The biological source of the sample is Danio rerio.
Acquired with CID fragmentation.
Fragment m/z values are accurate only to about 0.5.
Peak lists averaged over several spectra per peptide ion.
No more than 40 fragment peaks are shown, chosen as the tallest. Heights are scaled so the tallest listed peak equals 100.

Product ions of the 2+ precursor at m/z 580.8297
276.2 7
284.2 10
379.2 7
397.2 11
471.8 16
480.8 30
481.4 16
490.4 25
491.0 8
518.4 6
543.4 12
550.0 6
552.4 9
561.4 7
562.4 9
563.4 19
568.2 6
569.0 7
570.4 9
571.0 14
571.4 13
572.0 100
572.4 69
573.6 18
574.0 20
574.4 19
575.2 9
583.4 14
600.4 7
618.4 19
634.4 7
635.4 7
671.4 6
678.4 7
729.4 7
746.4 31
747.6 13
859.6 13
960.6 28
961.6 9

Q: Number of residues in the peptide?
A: Residue count: 10.

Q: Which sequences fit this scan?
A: SLTLQQTIEK
How sure: confident, 99%

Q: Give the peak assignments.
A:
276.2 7 y(2)
284.2 10 b(3)-H2O
379.2 7 n/a
397.2 11 n/a
471.8 16 n/a
480.8 30 y(8)²⁺
481.4 16 n/a
490.4 25 y(4)
491.0 8 n/a
518.4 6 n/a
543.4 12 b(5)
550.0 6 n/a
552.4 9 n/a
561.4 7 n/a
562.4 9 n/a
563.4 19 n/a
568.2 6 n/a
569.0 7 n/a
570.4 9 n/a
571.0 14 n/a
571.4 13 n/a
572.0 100 prec-H2O²⁺
572.4 69 n/a
573.6 18 n/a
574.0 20 n/a
574.4 19 n/a
575.2 9 n/a
583.4 14 n/a
600.4 7 y(5)-H2O
618.4 19 y(5)
634.4 7 n/a
635.4 7 n/a
671.4 6 b(6)
678.4 7 n/a
729.4 7 y(6)-NH3
746.4 31 y(6)
747.6 13 y(6)+i
859.6 13 y(7)
960.6 28 y(8)
961.6 9 y(8)+i

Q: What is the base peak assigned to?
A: Ion: prec-H2O²⁺. m/z: 572.0. Corresponds to the whole peptide after loss of water.

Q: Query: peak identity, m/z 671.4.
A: Assignment for m/z 671.4: b(6), i.e. the first 6 residues (SLTLQQ), charge 1+.